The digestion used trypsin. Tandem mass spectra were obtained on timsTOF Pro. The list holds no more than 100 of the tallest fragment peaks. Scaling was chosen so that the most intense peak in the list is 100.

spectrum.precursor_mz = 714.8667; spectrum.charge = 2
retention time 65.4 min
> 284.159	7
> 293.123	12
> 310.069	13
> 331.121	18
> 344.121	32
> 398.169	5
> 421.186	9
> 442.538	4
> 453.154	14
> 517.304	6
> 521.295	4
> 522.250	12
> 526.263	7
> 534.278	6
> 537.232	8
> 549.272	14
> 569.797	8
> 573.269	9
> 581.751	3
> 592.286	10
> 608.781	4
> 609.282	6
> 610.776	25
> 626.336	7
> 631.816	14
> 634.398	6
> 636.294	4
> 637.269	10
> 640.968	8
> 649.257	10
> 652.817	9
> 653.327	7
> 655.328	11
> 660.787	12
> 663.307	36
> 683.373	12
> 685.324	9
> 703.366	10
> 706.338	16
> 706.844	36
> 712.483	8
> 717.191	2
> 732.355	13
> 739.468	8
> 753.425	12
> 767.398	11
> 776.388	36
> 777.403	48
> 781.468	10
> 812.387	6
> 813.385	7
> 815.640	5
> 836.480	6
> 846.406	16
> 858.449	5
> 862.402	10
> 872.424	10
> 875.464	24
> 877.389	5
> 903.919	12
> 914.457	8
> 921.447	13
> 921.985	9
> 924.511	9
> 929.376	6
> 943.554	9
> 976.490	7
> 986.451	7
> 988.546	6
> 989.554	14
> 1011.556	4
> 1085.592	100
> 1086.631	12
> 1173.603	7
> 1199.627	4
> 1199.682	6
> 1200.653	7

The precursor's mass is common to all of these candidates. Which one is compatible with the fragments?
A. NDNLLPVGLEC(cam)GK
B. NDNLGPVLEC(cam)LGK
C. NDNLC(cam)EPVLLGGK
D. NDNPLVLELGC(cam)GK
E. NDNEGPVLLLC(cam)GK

D (NDNPLVLELGC(cam)GK).

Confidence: fairly high
Peaks accounted for: 344.121 (b(3)), 421.186 (y(4)), 534.278 (y(5)), 537.232 (b(5)-NH3), 636.294 (b(6)-NH3), 653.327 (b(6)), 663.307 (y(6)), 706.338 (precursor-NH3++), 776.388 (y(7)), 858.449 (y(8)-NH3), 875.464 (y(8)), 988.546 (y(9)), 1085.592 (y(10)), 1199.627 (y(11))